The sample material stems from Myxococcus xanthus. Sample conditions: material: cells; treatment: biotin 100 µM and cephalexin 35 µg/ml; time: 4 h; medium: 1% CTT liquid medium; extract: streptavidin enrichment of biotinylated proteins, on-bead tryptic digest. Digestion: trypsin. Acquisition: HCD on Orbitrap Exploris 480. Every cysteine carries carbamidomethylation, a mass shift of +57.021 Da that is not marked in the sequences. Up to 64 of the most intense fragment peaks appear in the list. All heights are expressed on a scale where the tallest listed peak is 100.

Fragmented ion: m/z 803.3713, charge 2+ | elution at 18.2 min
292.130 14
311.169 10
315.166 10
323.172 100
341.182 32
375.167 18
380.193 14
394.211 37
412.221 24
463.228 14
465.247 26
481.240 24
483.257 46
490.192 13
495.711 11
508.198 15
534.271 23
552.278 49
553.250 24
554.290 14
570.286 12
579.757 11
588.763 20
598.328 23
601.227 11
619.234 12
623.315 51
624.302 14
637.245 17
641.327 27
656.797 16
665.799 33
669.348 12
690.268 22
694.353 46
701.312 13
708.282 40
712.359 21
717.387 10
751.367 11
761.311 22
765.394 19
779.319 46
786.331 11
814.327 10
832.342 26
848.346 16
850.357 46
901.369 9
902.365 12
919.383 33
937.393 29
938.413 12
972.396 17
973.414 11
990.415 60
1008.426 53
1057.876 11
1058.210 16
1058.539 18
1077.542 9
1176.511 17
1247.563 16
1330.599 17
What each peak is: y7 (598.328), y8 (669.348), b3 (292.130), b5 (508.198), b6 (637.245), b7 (708.282), b8 (779.319), b9 (850.357), b10 (937.393), b11 (1008.426), b13 (1176.511), b14 (1247.563), y4-18 (341.182), y5-18 (412.221), y6-18 (483.257), b4-18 (375.167), b5-18 (490.192), b6-18 (619.234), b7-18 (690.268), b8-18 (761.311), b9-18 (832.342), b10-18 (919.383), b11-18 (990.415), b15-18 (1330.599), internal APAA (311.169), internal AATA (315.166)
Top hit: GFSTDEAAASAPAATAAP 0.99
Mods: none
Bonds covered: 10 of 17
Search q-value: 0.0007
Protein match: Uncharacterized protein (MXAN_2454, Q1D9J9)
Organism: Myxococcus xanthus
Observed mass: 1604.728 Da
Termini: one end was not made by the enzyme
Order not fixed by the main ion series: G1-S3, T4-D5, P12-A13, T15-P18